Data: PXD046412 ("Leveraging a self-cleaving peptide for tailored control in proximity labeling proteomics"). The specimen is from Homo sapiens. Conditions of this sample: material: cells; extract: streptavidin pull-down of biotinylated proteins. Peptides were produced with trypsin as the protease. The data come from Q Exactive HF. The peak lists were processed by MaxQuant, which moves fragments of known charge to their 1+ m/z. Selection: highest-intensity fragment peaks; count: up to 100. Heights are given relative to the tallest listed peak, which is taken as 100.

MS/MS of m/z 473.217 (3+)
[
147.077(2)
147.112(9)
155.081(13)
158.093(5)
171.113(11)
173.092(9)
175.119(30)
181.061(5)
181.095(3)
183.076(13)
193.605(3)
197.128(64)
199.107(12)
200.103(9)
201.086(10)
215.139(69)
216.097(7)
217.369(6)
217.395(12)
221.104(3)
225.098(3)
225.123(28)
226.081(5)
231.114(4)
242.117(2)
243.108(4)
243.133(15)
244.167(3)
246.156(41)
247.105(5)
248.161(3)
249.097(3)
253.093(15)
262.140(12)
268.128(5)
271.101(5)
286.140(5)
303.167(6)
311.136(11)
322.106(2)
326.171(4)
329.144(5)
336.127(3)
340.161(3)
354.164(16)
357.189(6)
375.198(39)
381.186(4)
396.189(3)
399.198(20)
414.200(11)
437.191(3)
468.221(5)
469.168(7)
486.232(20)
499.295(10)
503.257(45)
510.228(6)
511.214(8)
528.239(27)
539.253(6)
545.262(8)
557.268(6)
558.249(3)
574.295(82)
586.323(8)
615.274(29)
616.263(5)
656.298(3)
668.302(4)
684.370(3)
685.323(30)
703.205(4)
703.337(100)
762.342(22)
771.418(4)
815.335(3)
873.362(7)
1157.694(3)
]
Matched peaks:
| m/z | ion |
|---|---|
| 147.112 | y1 +K |
| 262.140 | y2 +D |
| 399.198 | y3 +H |
| 200.103 | y3^2 |
| 615.274 | y5 +SE |
| 762.342 | y6 +F |
| 199.107 | b2 +PT |
| 286.140 | b3 +S |
| 414.200 | b4 +Q |
| 528.239 | b5 +N |
| 656.298 | b6 +Q |
| 381.186 | y3-H2O |
| 437.191 | y7-NH3^2 |
| 181.095 | b2-H2O |
| 268.128 | b3-H2O |
| 396.189 | b4-H2O |
| 510.228 | b5-H2O |
| 511.214 | b5-NH3 |
| 171.113 | a2 |
| 469.168 | SEHD internal |
ID: PTSQNQFSEHDK - probable, 95%; PTSQNQFESHDK - unlikely, 5%
Modified residues: none | Chemical formula: C59H88N18O23 | Calculated monoisotopic mass: 1416.6270 Da | Share of listed intensity explained: 20% | Bonds covered: 9 of 11 | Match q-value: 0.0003